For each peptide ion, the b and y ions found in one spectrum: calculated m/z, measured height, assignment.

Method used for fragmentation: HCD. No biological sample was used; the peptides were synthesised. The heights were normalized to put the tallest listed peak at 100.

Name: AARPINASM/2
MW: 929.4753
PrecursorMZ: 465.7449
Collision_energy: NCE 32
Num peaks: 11
143.081 8 b2
150.058 92 y1
237.090 90 y2
299.183 23 b3
312.185 27 b6++
347.703 18 b7++
396.235 6 b4
509.319 30 b5
623.362 100 b6
694.399 93 b7
781.432 55 b8

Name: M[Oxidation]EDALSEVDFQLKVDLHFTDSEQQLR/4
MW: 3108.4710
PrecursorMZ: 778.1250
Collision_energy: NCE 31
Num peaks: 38
175.119 56 y1
277.085 51 b2
288.203 11 y2
337.185 8 y5++
392.112 66 b3
416.262 9 y3
463.149 47 b4
544.320 28 y4
576.233 31 b5
610.323 9 y15+++
630.802 44 y10++
662.987 10 b17+++
673.363 24 y5
687.344 65 y11++
702.032 24 y17+++
740.375 21 y18+++
744.857 12 y12++
760.395 79 y6
773.397 20 y19+++
794.392 29 y13++
845.422 55 y21+++
858.439 42 y14++
875.422 54 y7
883.117 14 y22+++
906.796 15 y23+++
914.981 30 y15++
945.138 11 y24+++
976.469 99 y8
979.010 14 y16++
1052.545 23 y17++
1110.058 53 y18++
1123.538 100 y9
1159.592 34 y19++
1224.114 12 y20++
1260.597 19 y10
1267.630 32 y21++
1373.681 20 y11
1488.708 9 y12

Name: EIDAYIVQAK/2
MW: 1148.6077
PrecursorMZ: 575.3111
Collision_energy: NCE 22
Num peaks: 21
147.113 5 y1
218.150 12 y2
243.134 31 b2
346.208 26 y3
358.161 9 b3
361.216 6 y6++
396.734 3 y7++
429.198 9 b4
445.277 71 y4
454.248 8 y8++
510.790 2 y9++
558.361 100 y5
592.261 7 b5
705.345 3 b6
721.424 81 y6
792.461 21 y7
804.414 1 b7
907.488 75 y8
932.472 1 b8
1003.509 1 b9
1020.572 1 y9

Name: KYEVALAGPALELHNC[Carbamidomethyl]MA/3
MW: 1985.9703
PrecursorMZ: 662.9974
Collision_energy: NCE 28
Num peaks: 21
221.095 13 y2
352.703 8 b6++
388.221 16 b7++
416.732 16 b8++
465.258 8 b9++
500.777 14 b10++
520.277 11 b4
578.268 36 y10++
591.314 24 b5
632.228 18 y5
704.398 52 b6
745.312 17 y6
775.435 47 b7
803.933 16 b15++
832.456 100 b8
874.355 27 y7
883.948 87 b16++
949.469 11 b17++
987.439 19 y8
1000.546 23 b10
1058.476 16 y9

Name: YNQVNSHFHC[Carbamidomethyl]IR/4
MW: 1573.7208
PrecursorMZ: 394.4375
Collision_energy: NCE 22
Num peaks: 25
175.119 5 y1
224.620 8 y3++
278.114 23 b2
288.203 6 y2
290.478 4 y6+++
293.150 4 y4++
319.489 5 y7+++
357.503 14 y8+++
366.684 16 y5++
376.505 5 b9+++
390.526 22 y9+++
406.172 11 b3
422.191 12 b7++
433.212 24 y10+++
435.214 24 y6++
448.234 21 y3
471.226 59 y11+++
478.730 39 y7++
505.241 4 b4
535.751 99 y8++
585.285 100 y9++
585.293 100 y4
619.283 1 b5
649.315 5 y10++
732.361 10 y5

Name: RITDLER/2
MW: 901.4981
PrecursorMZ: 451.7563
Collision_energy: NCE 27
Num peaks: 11
175.119 63 y1
270.192 2 b2
304.162 2 y2
371.240 4 b3
417.246 90 y3
486.267 100 b4
532.273 4 y4
599.351 21 b5
633.320 15 y5
728.394 52 b6
746.404 26 y6

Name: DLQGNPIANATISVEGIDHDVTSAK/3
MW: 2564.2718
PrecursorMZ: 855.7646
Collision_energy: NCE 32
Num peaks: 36
147.113 16 y1
218.150 9 y2
229.118 56 b2
305.182 17 y3
357.177 30 b3
379.196 9 y7++
406.230 21 y4
414.198 25 b4
493.251 6 y9++
505.298 18 y5
521.762 7 y10++
528.241 14 b5
620.325 15 y6
635.817 6 y12++
679.333 21 y13++
735.875 8 y14++
757.384 42 y7
786.399 16 y15++
821.918 12 y16++
872.411 32 y8
878.939 23 y17++
914.458 58 y18++
971.000 7 y19++
985.495 9 y9
1019.526 83 y20++
1042.516 59 y10
1076.548 6 y21++
1105.058 11 y22++
1171.559 55 y11
1270.627 33 y12
1357.659 100 y13
1470.743 34 y14
1571.791 31 y15
1642.828 7 y16
1756.871 10 y17
1827.908 6 y18